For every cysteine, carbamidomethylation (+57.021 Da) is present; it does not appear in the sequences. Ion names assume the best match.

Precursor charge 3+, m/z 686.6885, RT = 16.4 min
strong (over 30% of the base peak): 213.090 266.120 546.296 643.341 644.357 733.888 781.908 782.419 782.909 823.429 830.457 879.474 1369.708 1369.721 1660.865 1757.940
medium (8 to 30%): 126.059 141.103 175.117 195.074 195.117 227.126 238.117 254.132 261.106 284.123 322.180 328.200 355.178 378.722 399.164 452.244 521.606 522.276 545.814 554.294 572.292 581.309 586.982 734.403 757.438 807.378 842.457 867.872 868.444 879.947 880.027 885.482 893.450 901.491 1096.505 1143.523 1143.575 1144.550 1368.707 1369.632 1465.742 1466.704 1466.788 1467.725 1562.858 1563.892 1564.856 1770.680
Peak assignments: 643.341 -> y5, 546.296 -> y4, 781.908 -> y13(2+), 213.090 -> b2-H2O, 284.123 -> b3-H2O, 885.482 -> y7, 378.722 -> y6(2+), 868.444 -> y7-NH3, 175.117 -> y1, 322.180 -> y5(2+), 572.292 -> y9(2+), 1368.707 -> y11, 1143.575 -> y9, 1465.742 -> y12
Plausible peptides:
1. ETAPPPPPKEEELPENKR (secure)
Modifications: none; Molecular formula: C90H144N24O31; Theoretical neutral mass: 2057.0429 Da; Mass error: +0.4 ppm; Intensity explained: 22%; Backbone bonds with an ion: 9 of 17

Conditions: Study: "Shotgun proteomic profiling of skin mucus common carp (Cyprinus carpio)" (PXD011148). Sample origin: Cyprinus carpio. Digestion protease: trypsin. Spectrometer: TripleTOF 5600.